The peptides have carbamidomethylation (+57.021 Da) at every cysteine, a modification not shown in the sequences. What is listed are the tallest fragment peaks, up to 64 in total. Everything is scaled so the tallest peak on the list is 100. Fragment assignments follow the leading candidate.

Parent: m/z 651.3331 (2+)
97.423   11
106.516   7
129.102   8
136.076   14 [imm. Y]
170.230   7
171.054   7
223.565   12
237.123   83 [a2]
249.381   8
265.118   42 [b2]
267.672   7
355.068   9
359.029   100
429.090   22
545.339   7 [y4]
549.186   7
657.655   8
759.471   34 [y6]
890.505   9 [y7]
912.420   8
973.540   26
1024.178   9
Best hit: TYM[+15.9949]MTIIKER (prob. 65%) / TYMM[+15.9949]TIIKER (prob. 20%)
Too few site-determining ions to place the modification firmly.
Source protein: RNA-binding protein (NVIE_028470, A0A060HUK8); Position in protein: 61-70

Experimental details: The sample was sourced from Nitrososphaera viennensis EN76. Conditions of this sample: strain: EN76; material: cells; treatment: copper limitation (TETA chelator); time: 13 days; extract: TRIzol protein extract. The sample was digested using trypsin. Data were collected on Q Exactive Plus. Fragments with a clear isotope pattern were recalculated as singly charged ions.